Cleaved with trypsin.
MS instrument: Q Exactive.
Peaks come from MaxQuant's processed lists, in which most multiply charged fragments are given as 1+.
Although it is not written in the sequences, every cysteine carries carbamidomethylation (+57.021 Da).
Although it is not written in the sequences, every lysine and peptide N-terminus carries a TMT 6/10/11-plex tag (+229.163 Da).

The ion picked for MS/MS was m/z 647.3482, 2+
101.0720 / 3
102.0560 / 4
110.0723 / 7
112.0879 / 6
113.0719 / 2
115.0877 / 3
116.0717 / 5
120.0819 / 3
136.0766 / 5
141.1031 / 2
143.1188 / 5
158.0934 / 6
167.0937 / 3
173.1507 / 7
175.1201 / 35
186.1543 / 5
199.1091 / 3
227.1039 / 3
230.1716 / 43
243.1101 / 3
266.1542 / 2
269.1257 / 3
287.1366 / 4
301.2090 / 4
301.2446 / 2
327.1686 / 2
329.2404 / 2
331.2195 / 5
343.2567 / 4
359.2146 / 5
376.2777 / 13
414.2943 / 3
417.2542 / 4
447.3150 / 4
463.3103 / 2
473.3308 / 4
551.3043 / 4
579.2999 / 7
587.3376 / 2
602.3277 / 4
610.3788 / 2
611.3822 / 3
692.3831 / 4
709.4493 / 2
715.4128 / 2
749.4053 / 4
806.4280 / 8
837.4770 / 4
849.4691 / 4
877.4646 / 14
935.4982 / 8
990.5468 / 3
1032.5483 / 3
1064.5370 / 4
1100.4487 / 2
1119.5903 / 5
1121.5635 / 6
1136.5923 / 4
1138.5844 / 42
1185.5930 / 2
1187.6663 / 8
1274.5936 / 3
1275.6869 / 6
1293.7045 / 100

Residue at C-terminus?
Arginine, i.e. R.

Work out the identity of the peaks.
[(175.12, "y1+"), (602.33, "y6+"), (715.41, "y7+"), (935.50, "y9+"), (359.21, "b1+"), (579.30, "b3+"), (692.38, "b4+"), (749.41, "b5+"), (806.43, "b6+"), (877.46, "b7+"), (990.55, "b8+"), (1119.59, "b9+"), (158.09, "y1-NH3+"), (287.14, "y2-NH3+"), (331.22, "a1+"), (551.30, "a3+"), (849.47, "a7+"), (1293.70, "p+"), (102.06, "E immonium"), (112.09, "R-NH3 immonium"), (136.08, "Y immonium"), (230.17, "cleaved tag")]

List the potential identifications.
1. EGYIGGAIER: 90%